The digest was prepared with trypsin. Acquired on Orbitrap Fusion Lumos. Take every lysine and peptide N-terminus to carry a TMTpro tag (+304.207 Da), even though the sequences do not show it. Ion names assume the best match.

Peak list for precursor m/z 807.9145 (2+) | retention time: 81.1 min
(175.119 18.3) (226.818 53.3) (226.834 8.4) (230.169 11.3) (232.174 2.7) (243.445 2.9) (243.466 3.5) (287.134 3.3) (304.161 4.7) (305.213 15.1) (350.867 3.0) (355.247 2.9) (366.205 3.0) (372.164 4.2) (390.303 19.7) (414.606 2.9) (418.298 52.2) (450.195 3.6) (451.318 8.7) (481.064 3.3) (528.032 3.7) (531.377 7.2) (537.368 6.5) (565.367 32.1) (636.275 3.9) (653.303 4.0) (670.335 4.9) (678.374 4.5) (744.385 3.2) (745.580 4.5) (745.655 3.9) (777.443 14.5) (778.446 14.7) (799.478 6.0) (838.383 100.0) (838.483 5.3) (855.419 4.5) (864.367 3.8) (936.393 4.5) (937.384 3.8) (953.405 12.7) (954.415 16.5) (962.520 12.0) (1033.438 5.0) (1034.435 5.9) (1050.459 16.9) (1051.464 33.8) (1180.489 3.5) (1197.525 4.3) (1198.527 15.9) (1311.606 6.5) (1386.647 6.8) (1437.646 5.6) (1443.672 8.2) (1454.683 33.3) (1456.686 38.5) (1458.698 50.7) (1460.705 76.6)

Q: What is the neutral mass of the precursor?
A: 1613.814 Da, obtained as 2 × (m/z − 1.00728).

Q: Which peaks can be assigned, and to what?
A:
y(1): 175.119
y(2): 304.161
y(4): 653.303
y(6): 838.383
y(7): 953.405
y(8): 1050.459
y(9): 1197.525
b(1): 418.298
b(2): 565.367
b(4): 777.443
b(6): 962.520
y(2)-NH3: 287.134
y(3)-NH3: 450.195
y(4)-NH3: 636.275
y(7)-NH3: 936.393
y(8)-NH3: 1033.438
y(9)-NH3: 1180.489
a(1): 390.303
a(2): 537.368
internal ANW: 372.164
cleaved tag: 305.213
y(8)-NH3 iso1: 1034.435

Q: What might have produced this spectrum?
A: LFPN(+0.98)ANWYER
Match probability: 0.99
Not ruled out: n/a

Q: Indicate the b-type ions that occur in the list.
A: b1, b2, b4 and b6.